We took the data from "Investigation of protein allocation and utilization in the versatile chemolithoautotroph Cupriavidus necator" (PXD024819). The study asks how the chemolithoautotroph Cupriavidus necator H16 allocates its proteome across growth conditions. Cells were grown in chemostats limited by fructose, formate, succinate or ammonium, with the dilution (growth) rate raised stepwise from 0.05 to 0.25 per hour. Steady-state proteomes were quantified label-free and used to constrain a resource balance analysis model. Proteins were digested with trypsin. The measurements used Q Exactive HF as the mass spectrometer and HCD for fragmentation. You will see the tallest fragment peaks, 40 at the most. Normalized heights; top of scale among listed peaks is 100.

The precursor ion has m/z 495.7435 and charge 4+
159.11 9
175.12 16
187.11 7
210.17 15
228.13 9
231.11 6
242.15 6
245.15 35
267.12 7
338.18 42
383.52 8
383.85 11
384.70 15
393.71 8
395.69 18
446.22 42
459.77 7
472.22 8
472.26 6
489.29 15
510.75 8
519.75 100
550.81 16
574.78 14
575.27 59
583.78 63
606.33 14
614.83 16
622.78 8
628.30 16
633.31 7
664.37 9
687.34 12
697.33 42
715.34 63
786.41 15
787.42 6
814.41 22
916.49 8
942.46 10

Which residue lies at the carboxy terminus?
The residue is arginine (R).

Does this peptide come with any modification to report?
Nope.

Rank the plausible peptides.
AERDVGSVQFTDADGTRR - firm, 99%

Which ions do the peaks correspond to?
159.11 internal SV-CO; 175.12 y_1; 187.11 internal SV; 228.13 internal VQ; 245.15 y_4 2+; 338.18 y_6 2+; 395.69 y_7 2+; 446.22 y_8 2+; 472.22 b_4; 472.26 y_4-NH3; 489.29 y_4; 510.75 y_9-H2O 2+; 519.75 y_9 2+; 574.78 y_10-H2O 2+; 575.27 y_10-NH3 2+; 583.78 y_10 2+; 628.30 b_6; 633.31 y_11 2+; 687.34 a_7; 697.33 b_7-H2O; 715.34 b_7; 786.41 a_8; 814.41 b_8; 942.46 b_9

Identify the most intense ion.
The peak at m/z 519.75 comes from y_9 2+, that is, the last 9 residues (FTDADGTRR), charge 2+.

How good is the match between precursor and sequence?
The calculated m/z is 495.7437, so the error is -0.4 ppm.

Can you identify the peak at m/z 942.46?
What appears at m/z 942.46 is b_9, namely the first 9 residues (AERDVGSVQ), charge 1+.

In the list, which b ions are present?
b4, b6, b7, b8 and b9.